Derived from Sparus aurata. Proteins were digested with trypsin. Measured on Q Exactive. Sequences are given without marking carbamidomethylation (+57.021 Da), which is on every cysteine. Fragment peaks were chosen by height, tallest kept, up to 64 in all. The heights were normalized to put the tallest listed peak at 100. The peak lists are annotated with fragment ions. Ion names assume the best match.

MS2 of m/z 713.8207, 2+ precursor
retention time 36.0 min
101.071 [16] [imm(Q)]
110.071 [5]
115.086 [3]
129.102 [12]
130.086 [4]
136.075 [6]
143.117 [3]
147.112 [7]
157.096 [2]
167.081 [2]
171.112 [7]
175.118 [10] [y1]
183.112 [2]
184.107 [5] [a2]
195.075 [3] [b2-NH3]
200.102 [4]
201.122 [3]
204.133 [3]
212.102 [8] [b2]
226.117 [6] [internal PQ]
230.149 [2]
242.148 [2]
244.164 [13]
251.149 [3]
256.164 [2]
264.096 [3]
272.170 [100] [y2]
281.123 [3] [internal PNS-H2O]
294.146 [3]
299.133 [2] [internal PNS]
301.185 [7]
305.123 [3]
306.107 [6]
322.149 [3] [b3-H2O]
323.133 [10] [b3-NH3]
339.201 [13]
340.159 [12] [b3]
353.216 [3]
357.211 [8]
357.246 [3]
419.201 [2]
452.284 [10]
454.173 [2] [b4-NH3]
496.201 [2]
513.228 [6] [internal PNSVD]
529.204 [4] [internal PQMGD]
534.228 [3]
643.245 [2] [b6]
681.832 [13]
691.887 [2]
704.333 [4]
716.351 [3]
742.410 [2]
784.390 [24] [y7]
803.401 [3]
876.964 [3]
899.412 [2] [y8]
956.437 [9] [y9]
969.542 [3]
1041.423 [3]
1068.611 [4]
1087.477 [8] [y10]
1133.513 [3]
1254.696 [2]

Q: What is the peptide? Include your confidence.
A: NPQMGDPNSVDPR
Posterior probability: 99%
Likely also present: VAAQQSATGASVVTVRPSQPGK, 3+, precursor 713.72. Ions: 147.112: y1, 171.112: b2, 204.133: y2, 242.148: b3, 301.185: y3, 969.542: y9, 1068.611: y10